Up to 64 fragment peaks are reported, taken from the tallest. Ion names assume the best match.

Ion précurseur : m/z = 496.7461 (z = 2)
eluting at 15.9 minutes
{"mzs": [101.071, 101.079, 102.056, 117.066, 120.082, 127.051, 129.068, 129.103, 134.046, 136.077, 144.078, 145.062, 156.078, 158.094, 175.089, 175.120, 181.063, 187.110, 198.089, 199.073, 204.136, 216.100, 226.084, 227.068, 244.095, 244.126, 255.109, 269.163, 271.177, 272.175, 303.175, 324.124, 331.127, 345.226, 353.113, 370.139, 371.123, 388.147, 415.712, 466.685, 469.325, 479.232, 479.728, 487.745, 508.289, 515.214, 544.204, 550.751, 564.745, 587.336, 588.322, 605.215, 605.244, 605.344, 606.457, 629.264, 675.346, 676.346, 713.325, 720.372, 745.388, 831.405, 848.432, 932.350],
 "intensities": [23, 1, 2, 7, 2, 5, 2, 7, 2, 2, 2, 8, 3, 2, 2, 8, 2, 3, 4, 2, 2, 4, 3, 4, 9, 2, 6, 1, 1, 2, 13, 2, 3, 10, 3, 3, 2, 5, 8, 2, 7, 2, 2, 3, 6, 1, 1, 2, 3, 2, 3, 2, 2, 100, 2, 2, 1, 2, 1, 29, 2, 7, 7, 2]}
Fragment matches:
175.120: y1
345.226: y3
508.289: y4
605.344: y5
303.175: y5(2+)
720.372: y6
848.432: y7
145.062: b2
388.147: b4
158.094: y1-NH3
271.177: y2-NH3
588.322: y5-NH3
831.405: y7-NH3
415.712: y7-H2O(2+)
127.051: b2-H2O
255.109: b3-H2O
370.139: b4-H2O
371.123: b4-NH3
117.066: a2
487.745: precursor-H2O(2+)
198.089: SQ-H2O internal
216.100: SQ internal
244.095: QD internal
331.127: SQD internal
101.071: immonium Q
136.077: immonium Y
Call: GSQDPYGLR
Conf.: secure, 99%
Modified residues: none | Theoretical neutral mass: 991.4723 Da | Explained intensity: 76% | Backbone bonds with an ion: 6 of 8 | Residues whose order the peaks leave open: G1-S2, G7-L8

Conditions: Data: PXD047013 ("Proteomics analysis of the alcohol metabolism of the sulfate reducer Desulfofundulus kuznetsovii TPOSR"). The sample is from Desulfofundulus sp. TPOSR. Recorded for this sample: strain: TPOSR (DSM 110707); genome: GCF_011393055.1; material: cells; treatment: methanol (20 mM) as electron donor; time: mid-exponential phase. Cleaved with trypsin. Tandem mass spectra were obtained on Orbitrap Exploris 480 by means of HCD fragmentation.